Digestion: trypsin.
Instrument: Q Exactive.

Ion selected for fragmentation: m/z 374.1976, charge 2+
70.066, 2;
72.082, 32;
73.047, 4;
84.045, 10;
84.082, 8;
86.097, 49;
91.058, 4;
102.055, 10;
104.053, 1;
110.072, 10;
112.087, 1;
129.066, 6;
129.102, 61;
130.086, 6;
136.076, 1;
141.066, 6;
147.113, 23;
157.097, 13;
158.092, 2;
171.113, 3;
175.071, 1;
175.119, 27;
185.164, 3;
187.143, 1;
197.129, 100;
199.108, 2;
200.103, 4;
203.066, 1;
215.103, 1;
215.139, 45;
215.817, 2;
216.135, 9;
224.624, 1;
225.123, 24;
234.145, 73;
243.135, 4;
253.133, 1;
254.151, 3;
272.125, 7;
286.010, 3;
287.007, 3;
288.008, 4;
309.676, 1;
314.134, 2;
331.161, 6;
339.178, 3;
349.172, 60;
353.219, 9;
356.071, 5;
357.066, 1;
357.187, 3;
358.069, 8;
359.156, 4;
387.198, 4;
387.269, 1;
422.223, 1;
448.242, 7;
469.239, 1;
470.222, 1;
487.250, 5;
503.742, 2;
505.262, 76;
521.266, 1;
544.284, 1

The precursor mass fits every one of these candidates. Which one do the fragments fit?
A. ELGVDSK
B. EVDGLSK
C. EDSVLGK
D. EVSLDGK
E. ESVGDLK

The answer is A.

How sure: 99%
Labelled peaks:
- immonium V, 72.082
- immonium E-H2O, 84.045
- immonium K-NH3, 84.082
- immonium L/I, 86.097
- a1, 102.055
- y1-H2O, 129.102
- y1-NH3, 130.086
- y1, 147.113
- int. GV, 157.097
- int. LG, 171.113
- int. DS-CO, 175.071
- int. DS, 203.066
- int. VD, 215.103
- a2, 215.139
- y2-H2O, 216.135
- y4++, 224.624
- b2-H2O, 225.123
- y2, 234.145
- b2, 243.135
- y5++, 253.133
- int. GVD, 272.125
- y6++, 309.676
- y3-H2O, 331.161
- y3, 349.172
- int. GVDS, 359.156
- y4, 448.242
- y5-H2O, 487.250
- y5, 505.262